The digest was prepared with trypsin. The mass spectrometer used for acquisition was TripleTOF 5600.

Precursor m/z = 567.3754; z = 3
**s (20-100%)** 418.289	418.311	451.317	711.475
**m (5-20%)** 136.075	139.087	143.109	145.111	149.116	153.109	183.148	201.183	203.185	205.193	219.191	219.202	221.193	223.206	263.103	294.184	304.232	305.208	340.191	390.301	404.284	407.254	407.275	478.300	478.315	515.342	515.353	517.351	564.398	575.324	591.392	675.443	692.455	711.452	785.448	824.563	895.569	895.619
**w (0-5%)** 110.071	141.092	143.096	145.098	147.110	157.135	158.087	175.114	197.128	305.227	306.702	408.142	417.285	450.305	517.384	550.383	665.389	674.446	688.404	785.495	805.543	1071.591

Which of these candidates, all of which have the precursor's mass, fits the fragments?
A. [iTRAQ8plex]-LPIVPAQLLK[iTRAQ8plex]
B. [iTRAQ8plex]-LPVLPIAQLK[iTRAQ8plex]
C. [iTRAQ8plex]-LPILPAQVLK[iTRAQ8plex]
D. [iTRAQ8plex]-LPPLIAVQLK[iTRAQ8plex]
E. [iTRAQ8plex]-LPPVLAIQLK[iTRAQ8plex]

E
Matched b and y ions stand at 6 for A, 6 for B, 4 for C, 5 for D and 8 for E.

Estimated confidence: confident, 99%
Fragment assignments:
- 451.32: y1
- 564.40: y2
- 692.46: y3
- 805.54: y4
- 418.29: b1
- 515.35: b2
- 711.48: b4
- 824.56: b5
- 674.45: y3-H2O
- 675.44: y3-NH3
- 390.30: a1
- 478.30: internal PPVLA